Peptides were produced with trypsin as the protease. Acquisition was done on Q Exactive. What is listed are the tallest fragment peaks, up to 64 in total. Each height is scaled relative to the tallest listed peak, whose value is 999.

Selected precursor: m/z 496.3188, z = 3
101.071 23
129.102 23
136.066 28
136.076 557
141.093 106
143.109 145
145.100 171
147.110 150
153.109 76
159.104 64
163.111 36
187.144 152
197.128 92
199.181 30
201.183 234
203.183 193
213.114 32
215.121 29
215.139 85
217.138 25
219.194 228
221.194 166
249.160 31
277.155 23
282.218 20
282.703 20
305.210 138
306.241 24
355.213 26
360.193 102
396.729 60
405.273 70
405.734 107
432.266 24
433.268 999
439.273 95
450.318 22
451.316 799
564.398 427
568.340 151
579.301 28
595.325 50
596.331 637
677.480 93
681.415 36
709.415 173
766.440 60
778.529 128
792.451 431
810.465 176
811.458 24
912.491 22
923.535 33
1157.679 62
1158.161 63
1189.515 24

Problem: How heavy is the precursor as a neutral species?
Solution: (m/z − 1.00728) × 3 = 1485.935 Da.

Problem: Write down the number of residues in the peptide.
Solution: 7 residues in total.

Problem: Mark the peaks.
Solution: 451.32 is y1, 564.40 is y2, 282.70 is y2^2, 677.48 is y3, 778.53 is y4, 433.27 is b1, 596.33 is b2, 709.42 is b3, 810.47 is b4, 579.30 is b2-NH3, 792.45 is b4-H2O, 405.27 is a1, 568.34 is a2, 681.42 is a3, 187.14 is internal LT-CO, 197.13 is internal LT-H2O, 215.14 is internal LT, 249.16 is internal YL-CO, 277.16 is internal YL, 101.07 is immonium Q, 136.08 is immonium Y, 305.21 is intact tag

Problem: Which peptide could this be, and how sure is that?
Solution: (+304.21)-QYLTLLK(+304.21)
Assignment confidence: 0.99

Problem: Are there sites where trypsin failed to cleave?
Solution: Zero.

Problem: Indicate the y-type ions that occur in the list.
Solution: y1, y2, y3 and y4.

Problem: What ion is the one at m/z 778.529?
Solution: The annotation at m/z 778.529 is y4, which stands for the last 4 residues (TLLK), charge 1+.